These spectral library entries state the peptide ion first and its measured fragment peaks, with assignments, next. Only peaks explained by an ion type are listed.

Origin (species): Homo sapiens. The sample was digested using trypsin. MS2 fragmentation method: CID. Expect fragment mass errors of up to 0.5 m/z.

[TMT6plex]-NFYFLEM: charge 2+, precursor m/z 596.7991
```text
260.96  242 <y_2-H2O>,
279.03  197 <y_2>,
392.06  96 <y_3>,
491.27  36 <b_2>,
521.23  38 <y_4-H2O>,
539.10  112 <y_4>,
540.19  18 <y_4 iso1>,
587.81  274 <p-H2O^2>,
654.19  246 <b_3>,
655.08  46 <b_3 iso1>,
801.25  520 <b_4>,
802.24  96 <b_4 iso1>,
914.51  1000 <b_5>,
1043.57  689 <b_6>
```
P(correct): 99%

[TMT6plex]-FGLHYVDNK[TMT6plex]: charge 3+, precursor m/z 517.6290
```text
342.81  1000 <b_4^2>,
376.27  204 <y_1>,
424.32  995 <b_5^2>,
434.19  160 <b_2 or y_5^2>,
473.75  462 <b_6^2>,
502.69  86 <y_6^2>,
511.78  221 <p-H2O^3>,
531.40  270 <b_7^2>,
547.27  357 <b_3>,
548.23  107 <b_3 iso1>,
588.48  237 <b_8^2>,
605.22  744 <y_3>,
606.19  139 <y_3 iso1>,
684.32  387 <b_4>,
685.34  117 <b_4 iso1>,
704.32  480 <y_4>,
705.51  105 <y_4 iso1>,
847.48  29 <b_5>,
867.32  123 <y_5>,
868.32  32 <y_5 iso1>
```
P(correct): 99%

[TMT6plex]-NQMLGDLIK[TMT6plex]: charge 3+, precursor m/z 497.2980
```text
358.90  181 <b_4^2 or y_4^2>,
376.24  1000 <y_1>,
377.21  142 <y_1 iso1>,
387.48  92 <y_5^2 or b_5^2>,
444.74  159 <b_6^2 or y_6^2>,
489.19  891 <y_2>,
490.27  134 <y_2 iso1>,
557.92  986 <b_8^2>,
602.20  30 <y_3>,
603.10  94 <b_3>,
604.22  20 <b_3 iso1>,
716.23  57 <b_4>,
774.30  24 <y_5>,
888.26  264 <b_6>,
889.30  87 <b_6 iso1>,
1001.34  67 <b_7>,
1002.39  30 <b_7 iso1>
```
P(correct): 99%